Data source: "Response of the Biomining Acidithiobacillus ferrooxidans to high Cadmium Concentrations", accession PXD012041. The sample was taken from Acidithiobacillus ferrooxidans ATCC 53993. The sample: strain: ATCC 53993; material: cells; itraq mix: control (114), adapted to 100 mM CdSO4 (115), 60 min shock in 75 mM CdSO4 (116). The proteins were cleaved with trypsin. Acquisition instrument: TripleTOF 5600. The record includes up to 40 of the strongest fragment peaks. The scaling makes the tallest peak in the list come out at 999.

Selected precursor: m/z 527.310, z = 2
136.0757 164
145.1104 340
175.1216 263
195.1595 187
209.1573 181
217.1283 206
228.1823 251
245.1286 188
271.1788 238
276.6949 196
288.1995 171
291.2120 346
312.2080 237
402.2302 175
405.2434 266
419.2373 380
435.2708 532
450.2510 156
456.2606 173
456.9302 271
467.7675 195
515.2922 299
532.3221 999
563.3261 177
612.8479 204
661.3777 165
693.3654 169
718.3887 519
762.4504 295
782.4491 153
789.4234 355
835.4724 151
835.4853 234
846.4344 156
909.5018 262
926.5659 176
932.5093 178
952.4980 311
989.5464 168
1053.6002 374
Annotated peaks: 291.2120 [y1+]; 145.1104 [whole tag]; 762.4504 [y6+]; 563.3261 [b4+]; 450.2510 [b3+]
First choice: [iTRAQ4plex]-FSALAEK[iTRAQ4plex] - 90%
PTMs: an iTRAQ 4-plex tag on the N-terminus and an iTRAQ 4-plex tag on K7; Calculated mass: 1052.6110 Da; Intensity explained: 13%; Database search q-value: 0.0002; Measured neutral mass: 1052.605 Da